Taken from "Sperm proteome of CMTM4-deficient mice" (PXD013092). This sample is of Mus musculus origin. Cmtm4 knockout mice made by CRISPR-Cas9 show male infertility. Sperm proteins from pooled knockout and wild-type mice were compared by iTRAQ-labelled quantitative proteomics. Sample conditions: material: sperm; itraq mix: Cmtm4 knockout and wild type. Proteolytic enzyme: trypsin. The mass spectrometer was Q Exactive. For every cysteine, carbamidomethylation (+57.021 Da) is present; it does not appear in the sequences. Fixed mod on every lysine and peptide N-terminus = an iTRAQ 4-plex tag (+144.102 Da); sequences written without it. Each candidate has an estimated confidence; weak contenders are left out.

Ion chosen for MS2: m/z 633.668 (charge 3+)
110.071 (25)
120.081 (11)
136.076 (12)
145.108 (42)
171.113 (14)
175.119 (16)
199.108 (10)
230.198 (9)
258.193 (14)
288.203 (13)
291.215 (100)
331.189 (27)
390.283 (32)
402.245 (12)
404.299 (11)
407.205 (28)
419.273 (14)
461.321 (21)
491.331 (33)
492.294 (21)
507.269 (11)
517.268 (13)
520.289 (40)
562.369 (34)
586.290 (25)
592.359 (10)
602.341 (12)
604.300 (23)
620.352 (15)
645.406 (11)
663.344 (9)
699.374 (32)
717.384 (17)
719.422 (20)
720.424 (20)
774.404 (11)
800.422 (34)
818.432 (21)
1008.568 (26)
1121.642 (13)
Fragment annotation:
291.215	y1 +K
390.283	y2 +V
491.331	y3 +T
562.369	y4 +A
331.189	b1 +W
517.268	b2 +W
604.300	b3 +S
717.384	b4 +L
818.432	b5 +T
645.406	y5-CH4SO
586.290	b3-H2O
699.374	b4-H2O
800.422	b5-H2O
171.113	TP-CO internal
199.108	TP internal
145.108	cleaved tag
Peptide call: WWSLTPTSSM[+15.9949]ATVK - 0.80; alternatively WWSLTP[+15.9949]TSSMATVK - 0.20
From protein: L-lactate dehydrogenase (Ldhal6b, Q8BVP2); Protein's organism: Mus musculus